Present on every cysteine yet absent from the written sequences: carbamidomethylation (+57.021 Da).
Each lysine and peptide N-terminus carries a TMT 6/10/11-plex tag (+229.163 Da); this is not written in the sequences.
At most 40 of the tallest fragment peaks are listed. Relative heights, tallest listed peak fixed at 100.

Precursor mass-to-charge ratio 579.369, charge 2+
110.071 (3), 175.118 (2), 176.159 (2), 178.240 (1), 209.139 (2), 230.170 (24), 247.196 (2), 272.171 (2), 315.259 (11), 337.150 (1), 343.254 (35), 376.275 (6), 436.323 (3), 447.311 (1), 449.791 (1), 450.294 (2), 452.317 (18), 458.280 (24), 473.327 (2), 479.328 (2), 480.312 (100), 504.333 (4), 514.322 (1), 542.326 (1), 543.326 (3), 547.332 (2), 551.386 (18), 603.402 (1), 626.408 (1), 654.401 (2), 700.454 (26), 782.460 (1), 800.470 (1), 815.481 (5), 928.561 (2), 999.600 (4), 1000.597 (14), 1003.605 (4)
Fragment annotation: 376.275 is y1, 447.311 is y2, 504.333 is y3, 603.402 is y4, 700.454 is y5, 815.481 is y6, 343.254 is b1, 458.280 is b2, 654.401 is b4, 782.460 is b6, 315.259 is a1, 626.408 is a4, 230.170 is tag ion
Top hit: LDPVGAK
Estimated confidence: near certain
Modifications: only the fixed ones
Calculated monoisotopic mass: 1156.7222 Da
Explained intensity: 43%
Backbone bonds with an ion: 6 of 6
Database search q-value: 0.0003
Source protein: GrpE protein homolog (GRPEL1, A0ABI7ZW97)
Neutral mass: 1156.723 Da
Order not shown by the fragments: none

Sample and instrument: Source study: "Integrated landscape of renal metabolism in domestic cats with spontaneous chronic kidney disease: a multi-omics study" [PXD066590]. The sample material stems from Felis catus. The sample: material: kidney cortex. Enzymatic digestion was performed using trypsin. Spectra from Orbitrap Fusion Lumos.